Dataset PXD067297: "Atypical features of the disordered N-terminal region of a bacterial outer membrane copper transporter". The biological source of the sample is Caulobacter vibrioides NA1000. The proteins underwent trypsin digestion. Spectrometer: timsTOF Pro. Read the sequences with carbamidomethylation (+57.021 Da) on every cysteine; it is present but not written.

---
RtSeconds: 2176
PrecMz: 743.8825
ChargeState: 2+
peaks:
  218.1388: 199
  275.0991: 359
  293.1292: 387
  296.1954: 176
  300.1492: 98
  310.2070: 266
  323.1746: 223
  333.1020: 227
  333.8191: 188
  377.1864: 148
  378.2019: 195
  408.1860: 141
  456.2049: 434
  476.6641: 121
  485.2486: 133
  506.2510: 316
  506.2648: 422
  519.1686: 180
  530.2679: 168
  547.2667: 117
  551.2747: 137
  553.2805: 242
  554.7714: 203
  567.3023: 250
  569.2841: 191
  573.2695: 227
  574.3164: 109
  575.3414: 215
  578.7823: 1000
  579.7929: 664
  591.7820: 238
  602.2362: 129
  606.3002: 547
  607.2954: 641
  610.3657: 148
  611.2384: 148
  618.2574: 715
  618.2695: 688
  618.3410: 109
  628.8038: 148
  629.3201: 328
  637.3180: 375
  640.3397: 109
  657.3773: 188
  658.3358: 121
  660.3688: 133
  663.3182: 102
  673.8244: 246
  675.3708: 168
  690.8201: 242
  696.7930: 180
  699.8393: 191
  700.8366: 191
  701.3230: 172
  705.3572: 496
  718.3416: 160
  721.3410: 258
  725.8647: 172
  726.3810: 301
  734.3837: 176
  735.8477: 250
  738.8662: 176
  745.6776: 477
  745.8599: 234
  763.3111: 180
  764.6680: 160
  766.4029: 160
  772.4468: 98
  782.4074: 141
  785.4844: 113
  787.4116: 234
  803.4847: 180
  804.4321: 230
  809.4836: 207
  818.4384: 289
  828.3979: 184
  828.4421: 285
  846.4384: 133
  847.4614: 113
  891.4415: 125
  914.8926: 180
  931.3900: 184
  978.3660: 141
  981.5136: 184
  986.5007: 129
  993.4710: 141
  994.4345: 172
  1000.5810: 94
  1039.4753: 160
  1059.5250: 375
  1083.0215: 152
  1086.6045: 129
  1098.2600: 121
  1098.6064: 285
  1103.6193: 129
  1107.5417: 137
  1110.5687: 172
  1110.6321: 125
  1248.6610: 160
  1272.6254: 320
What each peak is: 408.19 is y_3 +TCK, 606.30 is y_5 +PT, 705.36 is y_6 +V, 818.44 is y_7 +I, 981.51 is y_8 +Y, 1272.63 is y_10 +YQ, 378.20 is b_3 +TIY, 506.26 is b_4 +Q, 782.41 is b_6 +YI
Match: TIYQYIVPTTCK (good, 90%)
Calculated mass: 1485.7538 Da | Precursor error: -2.2 ppm | Bonds covered: 7 of 11 | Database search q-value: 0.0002 | Protein match: 4-deoxy-L-threo-5-hexosulose-uronate ketol-isomerase (kduI, B8H5V5) | Organism: Caulobacter vibrioides